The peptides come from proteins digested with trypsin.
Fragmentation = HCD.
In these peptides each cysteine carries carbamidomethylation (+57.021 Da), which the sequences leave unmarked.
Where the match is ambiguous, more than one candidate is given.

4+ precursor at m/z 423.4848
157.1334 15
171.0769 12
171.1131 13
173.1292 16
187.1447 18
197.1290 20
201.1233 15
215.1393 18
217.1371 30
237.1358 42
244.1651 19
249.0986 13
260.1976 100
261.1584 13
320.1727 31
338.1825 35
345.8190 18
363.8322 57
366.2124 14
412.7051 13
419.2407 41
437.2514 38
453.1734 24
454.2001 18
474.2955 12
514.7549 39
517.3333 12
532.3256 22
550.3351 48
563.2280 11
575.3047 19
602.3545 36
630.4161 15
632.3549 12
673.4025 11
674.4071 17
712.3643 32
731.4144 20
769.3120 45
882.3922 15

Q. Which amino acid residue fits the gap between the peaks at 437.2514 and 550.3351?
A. The residue matching the gap of 113.0837 is leucine or isoleucine (L/I), residue mass 113.0841.

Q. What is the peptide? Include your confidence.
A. VHTVLISTQHAEDIK (high)

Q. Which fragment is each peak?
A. 173.1292 internal TV-CO; 201.1233 internal TV; 237.1358 b2; 260.1976 y2; 320.1727 b3-H2O; 338.1825 b3; 419.2407 b4-H2O; 437.2514 b4; 453.1734 internal HAED; 514.7549 y9^2; 532.3256 b5-H2O; 550.3351 b5; 575.3047 y5; 712.3643 y6